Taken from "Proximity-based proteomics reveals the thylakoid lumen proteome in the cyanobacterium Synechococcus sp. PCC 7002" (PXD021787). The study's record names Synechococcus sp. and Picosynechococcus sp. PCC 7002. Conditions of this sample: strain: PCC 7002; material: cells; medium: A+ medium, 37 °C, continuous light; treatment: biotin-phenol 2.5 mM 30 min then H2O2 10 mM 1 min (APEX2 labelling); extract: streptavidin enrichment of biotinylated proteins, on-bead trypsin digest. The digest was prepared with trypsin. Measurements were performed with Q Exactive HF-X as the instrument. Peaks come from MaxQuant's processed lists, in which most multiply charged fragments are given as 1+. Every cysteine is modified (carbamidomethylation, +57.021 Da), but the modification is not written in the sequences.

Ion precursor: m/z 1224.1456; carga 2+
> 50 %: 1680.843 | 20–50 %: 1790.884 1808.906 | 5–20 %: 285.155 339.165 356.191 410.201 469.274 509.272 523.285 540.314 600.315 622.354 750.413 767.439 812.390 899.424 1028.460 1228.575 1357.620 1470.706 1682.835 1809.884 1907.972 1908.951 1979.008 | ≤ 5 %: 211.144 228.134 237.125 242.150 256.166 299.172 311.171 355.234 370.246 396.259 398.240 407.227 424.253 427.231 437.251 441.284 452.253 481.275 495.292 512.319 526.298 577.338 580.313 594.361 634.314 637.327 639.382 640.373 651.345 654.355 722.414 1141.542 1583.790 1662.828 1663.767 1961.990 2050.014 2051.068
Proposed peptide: LGNLAAVQPLIESLESPDYYVR
Estimated confidence: 0.99
Mods: none
Error: +0.9 ppm
Matched intensity: 75%
Cleavages seen: 16 of 21
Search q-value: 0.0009
Precursor neutral mass: 2446.277 Da
Marked peaks:
m/z 211.144: int PL
m/z 228.134: int NL
m/z 242.150: int AAV
m/z 256.166: int LAA
m/z 285.155: b3
m/z 299.172: int NLA
m/z 355.234: int LAAV
m/z 356.191: int GNLA
m/z 370.246: a4
m/z 398.240: b4
m/z 437.251: y3
m/z 441.284: a5
m/z 452.253: b5-17
m/z 469.274: b5
m/z 512.319: a6
m/z 523.285: b6-17
m/z 540.314: b6
m/z 600.315: y4
m/z 622.354: b7-17
m/z 639.382: b7
m/z 750.413: b8-17
m/z 767.439: b8
m/z 812.390: y6
m/z 899.424: y7
m/z 1028.460: y8
m/z 1141.542: y9
m/z 1228.575: y10
m/z 1357.620: y11
m/z 1470.706: y12
m/z 1583.790: y13
m/z 1662.828: y14-18
m/z 1680.843: y14
m/z 1790.884: y15-18
m/z 1808.906: y15
m/z 1907.972: y16
m/z 1961.990: y17-17
m/z 1979.008: y17